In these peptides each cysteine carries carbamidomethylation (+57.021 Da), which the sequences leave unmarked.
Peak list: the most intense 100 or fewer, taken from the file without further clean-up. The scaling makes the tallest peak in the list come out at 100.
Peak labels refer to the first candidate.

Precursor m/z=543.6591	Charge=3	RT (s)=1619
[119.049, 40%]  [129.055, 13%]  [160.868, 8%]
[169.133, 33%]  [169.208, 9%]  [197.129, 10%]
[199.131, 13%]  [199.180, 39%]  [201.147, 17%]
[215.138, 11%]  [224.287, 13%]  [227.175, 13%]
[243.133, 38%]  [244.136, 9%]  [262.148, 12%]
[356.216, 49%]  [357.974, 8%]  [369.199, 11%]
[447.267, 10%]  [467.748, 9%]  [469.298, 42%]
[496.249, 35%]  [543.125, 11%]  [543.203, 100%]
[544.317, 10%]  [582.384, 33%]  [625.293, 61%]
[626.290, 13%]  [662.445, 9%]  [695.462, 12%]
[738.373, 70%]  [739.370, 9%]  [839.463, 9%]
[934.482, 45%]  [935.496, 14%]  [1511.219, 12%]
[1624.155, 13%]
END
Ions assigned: 262.148 = y2; 496.249 = y4; 625.293 = y5; 738.373 = y6; 934.482 = y8; 467.748 = y8(2+); 227.175 = b2; 469.298 = b4; 582.384 = b5; 695.462 = b6; 199.180 = a2; 169.133 = internal PV-28; 197.129 = internal PV; 215.138 = internal IE-28; 243.133 = internal IE; 356.216 = internal LIE; 244.136 = internal IE iso1; 739.370 = y6 iso1
Likeliest peptide: LLIELLPVLESFSR
Reliability: 0.98
Close rivals: none
Molecular formula: C77H129N17O21; Explained intensity: 62%; Bond coverage: 8 of 13; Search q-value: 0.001

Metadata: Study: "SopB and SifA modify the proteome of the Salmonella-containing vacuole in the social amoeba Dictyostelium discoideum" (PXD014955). The study covers Dictyostelium discoideum and Salmonella enterica subsp. enterica serovar Typhimurium str. 14028S. Sample details: fraction: gel slice 6. Peptides were produced with trypsin as the protease. MS2 spectra: HCD, acquired on Q Exactive.